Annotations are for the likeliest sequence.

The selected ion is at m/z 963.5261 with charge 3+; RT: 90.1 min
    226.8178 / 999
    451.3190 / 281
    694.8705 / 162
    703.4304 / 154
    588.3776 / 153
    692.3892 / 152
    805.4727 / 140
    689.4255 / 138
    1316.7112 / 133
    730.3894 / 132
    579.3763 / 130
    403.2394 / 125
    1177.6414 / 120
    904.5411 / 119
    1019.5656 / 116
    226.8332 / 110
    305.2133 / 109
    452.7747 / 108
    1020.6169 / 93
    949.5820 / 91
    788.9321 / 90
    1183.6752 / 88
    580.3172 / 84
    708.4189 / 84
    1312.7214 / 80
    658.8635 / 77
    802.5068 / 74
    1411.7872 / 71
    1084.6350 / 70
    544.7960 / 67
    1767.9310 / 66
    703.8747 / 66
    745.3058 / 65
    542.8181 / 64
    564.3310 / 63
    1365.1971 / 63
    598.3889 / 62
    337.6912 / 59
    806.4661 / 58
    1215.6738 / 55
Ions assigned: 451.3190: y(1), 588.3776: y(2), 692.3892: b(4), 805.4727: b(5), 689.4255: y(3), 1177.6414: b(9), 904.5411: b(6), 1019.5656: b(7), 305.2133: whole tag, 1020.6169: y(6), 949.5820: y(5), 1183.6752: y(7), 1312.7214: y(8), 802.5068: y(4), 1411.7872: y(9), 564.3310: b(3)
Putative peptide: (+304.21)-SATQLVDSAQTAVEYAFLTHK(+304.21) (confidence 0.99)
Mods: a TMTpro tag on the N-terminus and a TMTpro tag on K21 | Chemical formula: C117[13C]14H208N28[15N]4O40 | Calculated monoisotopic mass: 2887.5577 Da | Intensity explained: 38% | Cleavages seen: 15 of 20 | From protein: Porin (Bd0459, Q6MQK7) | Protein positions: 75-95 | Observed mass: 2887.556 Da | Residues the ladder does not order: S1-T3, S8-A9, Q10-A12

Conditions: Taxon: Bdellovibrio bacteriovorus HD100. Sample conditions: strain: HD100 and K-12 MG1655; material: cell pellet; genotype: wild type; medium: Ca/HEPES buffer. The proteins had been digested by trypsin. Note that the instrument was Orbitrap Fusion Lumos.